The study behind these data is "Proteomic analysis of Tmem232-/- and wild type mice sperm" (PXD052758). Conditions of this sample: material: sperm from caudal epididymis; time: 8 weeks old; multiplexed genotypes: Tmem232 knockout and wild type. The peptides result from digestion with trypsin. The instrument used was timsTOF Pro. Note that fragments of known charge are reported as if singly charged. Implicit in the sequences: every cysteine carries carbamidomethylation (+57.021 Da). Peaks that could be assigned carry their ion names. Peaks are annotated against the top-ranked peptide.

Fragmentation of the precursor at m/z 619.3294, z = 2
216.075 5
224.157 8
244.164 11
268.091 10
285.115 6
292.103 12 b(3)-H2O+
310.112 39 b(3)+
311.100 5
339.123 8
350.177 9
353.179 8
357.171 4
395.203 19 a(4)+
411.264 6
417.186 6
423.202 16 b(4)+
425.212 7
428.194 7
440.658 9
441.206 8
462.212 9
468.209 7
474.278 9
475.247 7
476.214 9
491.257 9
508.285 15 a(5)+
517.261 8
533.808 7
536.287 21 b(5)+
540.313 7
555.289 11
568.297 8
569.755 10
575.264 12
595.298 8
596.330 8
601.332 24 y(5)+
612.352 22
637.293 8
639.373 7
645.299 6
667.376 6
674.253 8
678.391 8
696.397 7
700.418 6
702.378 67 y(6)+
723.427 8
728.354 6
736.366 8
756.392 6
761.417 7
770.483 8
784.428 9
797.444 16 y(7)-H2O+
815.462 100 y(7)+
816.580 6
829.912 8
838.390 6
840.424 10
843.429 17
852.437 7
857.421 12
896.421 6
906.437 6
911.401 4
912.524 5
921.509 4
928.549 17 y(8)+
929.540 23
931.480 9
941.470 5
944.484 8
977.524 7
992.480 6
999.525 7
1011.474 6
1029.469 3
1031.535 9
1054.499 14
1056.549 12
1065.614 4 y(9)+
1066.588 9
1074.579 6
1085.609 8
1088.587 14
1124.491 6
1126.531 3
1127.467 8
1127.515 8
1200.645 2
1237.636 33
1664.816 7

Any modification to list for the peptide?
No, none.

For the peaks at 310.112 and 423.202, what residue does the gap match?
Gap 113.090: leucine or isoleucine (L/I), residue mass 113.084.

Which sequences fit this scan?
- DGHLITLSEPR (0.99)

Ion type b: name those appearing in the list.
b3, b4 and b5.